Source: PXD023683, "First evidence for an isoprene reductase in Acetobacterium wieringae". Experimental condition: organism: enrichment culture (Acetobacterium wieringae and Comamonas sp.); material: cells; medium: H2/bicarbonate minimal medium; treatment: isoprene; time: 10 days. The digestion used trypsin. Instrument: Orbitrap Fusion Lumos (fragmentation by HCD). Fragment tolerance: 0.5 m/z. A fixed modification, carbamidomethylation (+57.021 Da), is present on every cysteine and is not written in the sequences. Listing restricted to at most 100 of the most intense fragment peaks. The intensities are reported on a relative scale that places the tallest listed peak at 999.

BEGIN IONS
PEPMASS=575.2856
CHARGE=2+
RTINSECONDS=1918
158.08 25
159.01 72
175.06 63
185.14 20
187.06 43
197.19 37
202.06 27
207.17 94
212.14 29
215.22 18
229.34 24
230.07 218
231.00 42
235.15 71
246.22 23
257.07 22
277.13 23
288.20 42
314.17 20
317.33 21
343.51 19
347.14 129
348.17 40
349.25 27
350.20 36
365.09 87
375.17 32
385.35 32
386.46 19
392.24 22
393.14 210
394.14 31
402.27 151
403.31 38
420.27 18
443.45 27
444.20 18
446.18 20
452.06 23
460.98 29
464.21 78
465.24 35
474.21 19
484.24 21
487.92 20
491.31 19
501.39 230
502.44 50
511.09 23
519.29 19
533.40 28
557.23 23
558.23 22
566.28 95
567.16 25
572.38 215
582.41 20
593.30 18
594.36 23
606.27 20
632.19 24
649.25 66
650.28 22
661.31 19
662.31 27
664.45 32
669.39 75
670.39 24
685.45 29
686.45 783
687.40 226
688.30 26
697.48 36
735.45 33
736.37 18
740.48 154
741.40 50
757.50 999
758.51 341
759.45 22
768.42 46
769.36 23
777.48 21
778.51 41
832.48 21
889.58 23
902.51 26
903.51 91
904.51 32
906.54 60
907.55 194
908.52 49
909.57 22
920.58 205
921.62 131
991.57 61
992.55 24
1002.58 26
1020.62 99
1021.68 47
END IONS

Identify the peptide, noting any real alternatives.
[Carbamyl]-DAYANAVNIR, 0.85

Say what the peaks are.
158.08 → y1-NH3
159.01 → b1
175.06 → y1
202.06 → a2
212.14 → b2-H2O
230.07 → b2
288.20 → y2
365.09 → a3
375.17 → b3-H2O
393.14 → b3
394.14 → b3 M+1
402.27 → y3
403.31 → y3 M+1
446.18 → b4-H2O
464.21 → b4
501.39 → y4
502.44 → y4 M+1
566.28 → prec-H2O++
572.38 → y5
649.25 → b6
650.28 → b6 M+1
669.39 → y6-NH3
670.39 → y6-NH3 M+1
686.45 → y6
687.40 → y6 M+1
740.48 → y7-NH3
741.40 → y7-NH3 M+1
757.50 → y7
758.51 → y7 M+1
903.51 → y8-NH3
904.51 → y8-NH3 M+1
920.58 → y8
921.62 → y8 M+1
991.57 → y9
992.55 → y9 M+1